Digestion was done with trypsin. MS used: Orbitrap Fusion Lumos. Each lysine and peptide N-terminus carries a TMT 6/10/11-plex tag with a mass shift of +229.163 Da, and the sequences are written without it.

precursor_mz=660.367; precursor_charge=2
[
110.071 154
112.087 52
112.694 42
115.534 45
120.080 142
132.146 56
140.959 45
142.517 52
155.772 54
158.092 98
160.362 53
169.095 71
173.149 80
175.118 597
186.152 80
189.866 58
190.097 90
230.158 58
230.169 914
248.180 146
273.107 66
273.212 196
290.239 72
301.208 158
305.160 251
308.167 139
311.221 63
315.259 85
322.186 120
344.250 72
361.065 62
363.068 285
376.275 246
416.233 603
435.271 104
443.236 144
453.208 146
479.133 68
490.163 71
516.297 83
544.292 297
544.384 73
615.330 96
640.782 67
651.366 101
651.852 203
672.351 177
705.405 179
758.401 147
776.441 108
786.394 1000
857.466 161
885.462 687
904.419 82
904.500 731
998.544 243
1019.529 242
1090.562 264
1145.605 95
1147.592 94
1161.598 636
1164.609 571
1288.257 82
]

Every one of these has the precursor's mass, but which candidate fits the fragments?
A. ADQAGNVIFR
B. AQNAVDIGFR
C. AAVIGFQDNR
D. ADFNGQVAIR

It is A, ADQAGNVIFR. Match counts for b and y ions: 16 for A, 6 for B, 4 for C and 6 for D.

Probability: 0.99
Labelled peaks:
112.087  immonium R-17
120.080  immonium F
158.092  y1-17
175.118  y1
230.169  cleaved tag
273.212  a1
301.208  b1
305.160  y2-17
322.186  y2
416.233  b2
435.271  y3
516.297  a3
544.292  b3
615.330  b4
651.366  precursor-18^2
651.852  precursor-17^2
672.351  b5
705.405  y6
758.401  a6
776.441  y7
786.394  b6
857.466  a7
885.462  b7
904.500  y8
998.544  b8
1019.529  y9
1145.605  b9